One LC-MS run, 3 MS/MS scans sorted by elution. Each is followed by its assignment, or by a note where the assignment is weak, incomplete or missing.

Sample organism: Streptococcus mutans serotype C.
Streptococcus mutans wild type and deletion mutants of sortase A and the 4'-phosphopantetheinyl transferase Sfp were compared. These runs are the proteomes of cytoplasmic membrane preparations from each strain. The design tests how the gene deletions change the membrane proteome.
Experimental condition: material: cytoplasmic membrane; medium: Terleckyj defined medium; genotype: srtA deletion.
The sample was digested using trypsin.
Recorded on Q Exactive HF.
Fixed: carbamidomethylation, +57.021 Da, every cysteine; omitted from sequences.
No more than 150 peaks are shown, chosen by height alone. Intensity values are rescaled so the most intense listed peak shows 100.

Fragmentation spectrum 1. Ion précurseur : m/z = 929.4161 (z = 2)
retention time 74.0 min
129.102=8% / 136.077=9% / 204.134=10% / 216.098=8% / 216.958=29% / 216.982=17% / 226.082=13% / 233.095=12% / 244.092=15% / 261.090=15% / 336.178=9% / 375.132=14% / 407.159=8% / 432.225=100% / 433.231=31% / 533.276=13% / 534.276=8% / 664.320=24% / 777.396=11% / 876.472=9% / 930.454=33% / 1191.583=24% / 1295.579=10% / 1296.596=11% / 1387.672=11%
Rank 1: MENEYNAEVIMTPMGK as its M+1 isotope (prob. 0.90); else MENEYN[Deamidated]AEVIMTPMGK (prob. 0.05)
PTMs: none
Formula: C78H125N19O27S3
Theoretical neutral mass: 1855.8154 Da
Share of listed intensity explained: 68%
Backbone bonds with an ion: 8 of 15
Peak identities for the first candidate: y4 at 432.23, y4 M+1 at 433.23, y6 at 664.32, b2 at 261.09, int(EN) at 244.09, b3 at 375.13, y5 at 533.28, int(EN-H2O) at 226.08, a2 at 233.10, y7 at 777.40, y2 at 204.13, y8 at 876.47, immonium Y at 136.08, int(NEY) at 407.16, y1-H2O at 129.10, y5 M+1 at 534.28, int(EN-CO) at 216.10

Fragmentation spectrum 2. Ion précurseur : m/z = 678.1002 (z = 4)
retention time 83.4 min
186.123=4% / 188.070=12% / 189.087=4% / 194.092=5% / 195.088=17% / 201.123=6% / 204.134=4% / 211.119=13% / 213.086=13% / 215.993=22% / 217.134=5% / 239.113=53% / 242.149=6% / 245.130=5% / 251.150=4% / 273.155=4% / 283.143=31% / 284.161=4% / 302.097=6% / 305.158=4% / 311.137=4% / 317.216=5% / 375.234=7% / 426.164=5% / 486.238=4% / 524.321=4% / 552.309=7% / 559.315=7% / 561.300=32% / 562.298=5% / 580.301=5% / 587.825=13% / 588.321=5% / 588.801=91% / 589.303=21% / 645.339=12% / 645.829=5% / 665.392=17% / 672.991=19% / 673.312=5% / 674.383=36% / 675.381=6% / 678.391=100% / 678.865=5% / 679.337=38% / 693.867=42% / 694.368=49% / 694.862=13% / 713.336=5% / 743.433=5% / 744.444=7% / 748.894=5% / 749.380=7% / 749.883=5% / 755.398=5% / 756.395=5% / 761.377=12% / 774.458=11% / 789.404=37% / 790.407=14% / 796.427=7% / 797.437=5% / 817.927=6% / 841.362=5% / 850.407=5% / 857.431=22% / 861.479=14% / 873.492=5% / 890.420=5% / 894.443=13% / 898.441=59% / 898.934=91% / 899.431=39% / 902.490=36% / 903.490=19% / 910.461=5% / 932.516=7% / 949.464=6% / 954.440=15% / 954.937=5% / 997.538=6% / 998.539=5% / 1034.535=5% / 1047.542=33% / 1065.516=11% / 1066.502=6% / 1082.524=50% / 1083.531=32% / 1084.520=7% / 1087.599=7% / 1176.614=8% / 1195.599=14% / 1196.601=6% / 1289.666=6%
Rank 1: STLLHLMNGDLQPN[Deamidated]SGKLDIGETVR (prob. 0.90)
PTMs: deamidation on N14
Formula: C115H193N33O40S
Theoretical neutral mass: 2708.3803 Da
Share of listed intensity explained: 35%
Backbone bonds with an ion: 16 of 24
Peak identities: b10 at 1082.52, y13++ M+1 at 694.37, y13++ at 693.87, y7 at 789.40, y8 at 902.49, y6 at 674.38, y5 at 561.30, b10 M+1 at 1083.53, y8 M+1 at 903.49, b6 at 665.39, b11 at 1195.60, y7 M+1 at 790.41, y11++ at 587.83, y12++ at 645.34, b10-NH3 at 1065.52, y14-NH3++ at 749.38, b7 at 796.43, y3 at 375.23, b5 at 552.31, y10 at 1087.60, y12 at 1289.67, b11 M+1 at 1196.60, y6 M+1 at 675.38, y14-NH3++ M+1 at 749.88, b8 at 910.46, y14-H2O++ at 748.89, y11++ M+1 at 588.32, y5 M+1 at 562.30, b7 M+1 at 797.44, a5 at 524.32, int(SGK) at 273.16, b2 at 189.09, b3-H2O at 284.16

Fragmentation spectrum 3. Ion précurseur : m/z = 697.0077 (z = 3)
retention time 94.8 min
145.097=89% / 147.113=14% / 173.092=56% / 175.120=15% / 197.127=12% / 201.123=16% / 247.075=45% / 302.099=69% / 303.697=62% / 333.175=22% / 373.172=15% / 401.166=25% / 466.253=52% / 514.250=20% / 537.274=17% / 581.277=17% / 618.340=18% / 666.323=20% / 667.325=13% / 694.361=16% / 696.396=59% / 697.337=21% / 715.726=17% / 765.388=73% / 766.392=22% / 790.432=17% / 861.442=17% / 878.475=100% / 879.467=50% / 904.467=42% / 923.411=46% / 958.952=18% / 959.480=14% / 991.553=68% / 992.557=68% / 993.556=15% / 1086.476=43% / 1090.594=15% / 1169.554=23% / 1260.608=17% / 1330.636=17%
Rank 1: TAAGDTLEAAYVNATATIGEK and a sodium ion in place of a proton (+21.982 Da), position not fixed by the fragments (prob. 0.40)
Peak identities: a2 at 145.10, b2 at 173.09, b10 at 923.41, b11 at 1086.48, y9 at 904.47, y3 at 333.18, y6 at 618.34, y19++ at 958.95, y8 at 790.43, y1 at 147.11